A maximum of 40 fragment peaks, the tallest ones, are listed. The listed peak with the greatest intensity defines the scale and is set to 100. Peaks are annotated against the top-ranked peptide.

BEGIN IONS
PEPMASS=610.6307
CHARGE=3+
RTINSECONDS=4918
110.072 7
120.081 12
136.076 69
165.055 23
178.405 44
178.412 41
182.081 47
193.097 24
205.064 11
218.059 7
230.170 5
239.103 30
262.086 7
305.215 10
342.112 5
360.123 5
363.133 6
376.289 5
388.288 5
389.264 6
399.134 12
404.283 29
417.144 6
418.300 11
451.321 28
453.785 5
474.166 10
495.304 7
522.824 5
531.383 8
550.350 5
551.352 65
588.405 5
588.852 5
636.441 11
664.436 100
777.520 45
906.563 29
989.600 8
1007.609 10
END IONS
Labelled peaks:
120.081 → imm F
136.076 → imm Y
182.081 → y1
205.064 → int(M(ox)G)
218.059 → int(C(cam)G)
239.103 → y2
262.086 → int(M(ox)GG)
305.215 → intact tag
363.133 → int(TM(ox)GG)
376.289 → a1
399.134 → y3
404.283 → b1
551.352 → b2
636.441 → a3
664.436 → b3
777.520 → b4
906.563 → b5
989.600 → b6-H2O
1007.609 → b6
Best hit: (tmtpro)-VFIIETM(ox)GGYC(cam)GY
Confidence: 99%
Theoretical neutral mass: 1828.8700 Da | Share of listed intensity explained: 67% | Cleavages seen: 9 of 12 | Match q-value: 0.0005 | Neutral mass: 1828.870 Da | Cleavage: one end was not made by the enzyme

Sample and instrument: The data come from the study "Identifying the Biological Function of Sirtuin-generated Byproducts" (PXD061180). This sample is of Homo sapiens origin. Conditions of this sample: strain: HCT116; material: cell lysate; extract: soluble fraction after 48-58 °C heat gradient; multiplexed treatments: water control, O-acetyl-ADP-ribose, ADP-ribose, nicotinamide, NAD, AMP (1 mM each). Proteolysis: trypsin. Spectra were acquired by HCD fragmentation; the instrument was Orbitrap Fusion Lumos.